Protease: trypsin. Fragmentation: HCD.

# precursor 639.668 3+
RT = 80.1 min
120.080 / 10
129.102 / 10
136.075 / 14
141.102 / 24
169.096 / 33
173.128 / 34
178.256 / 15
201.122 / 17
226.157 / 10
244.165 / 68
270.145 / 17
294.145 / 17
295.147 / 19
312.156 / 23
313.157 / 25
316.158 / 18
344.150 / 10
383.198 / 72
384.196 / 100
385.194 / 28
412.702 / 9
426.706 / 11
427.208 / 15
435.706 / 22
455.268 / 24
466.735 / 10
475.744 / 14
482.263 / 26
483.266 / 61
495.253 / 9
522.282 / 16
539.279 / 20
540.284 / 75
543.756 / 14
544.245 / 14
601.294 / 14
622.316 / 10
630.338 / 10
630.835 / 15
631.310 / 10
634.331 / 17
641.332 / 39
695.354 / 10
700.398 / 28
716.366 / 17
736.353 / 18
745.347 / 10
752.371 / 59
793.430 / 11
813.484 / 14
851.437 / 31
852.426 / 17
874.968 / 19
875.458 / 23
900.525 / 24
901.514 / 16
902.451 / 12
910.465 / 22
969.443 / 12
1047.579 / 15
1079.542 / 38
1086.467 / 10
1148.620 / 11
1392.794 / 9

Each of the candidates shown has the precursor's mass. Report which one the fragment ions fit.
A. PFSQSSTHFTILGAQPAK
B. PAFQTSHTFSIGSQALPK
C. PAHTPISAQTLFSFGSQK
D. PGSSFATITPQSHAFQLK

The answer is B, PAFQTSHTFSIGSQALPK.

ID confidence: very high, 99%
Annotation:
  244.17 y2
  169.10 b2
  700.40 y7
  141.10 a2
  900.53 y9
  910.47 y17++
  435.71 b8++
  736.35 b14-H2O++
  634.33 y12-H2O++
  1047.58 y10
  813.48 y8
  544.25 b10-NH3++
  543.76 b10-H2O++
  426.71 b8-H2O++
  1148.62 y11
  129.10 y1-H2O
  120.08 Imm-F
  745.35 b14++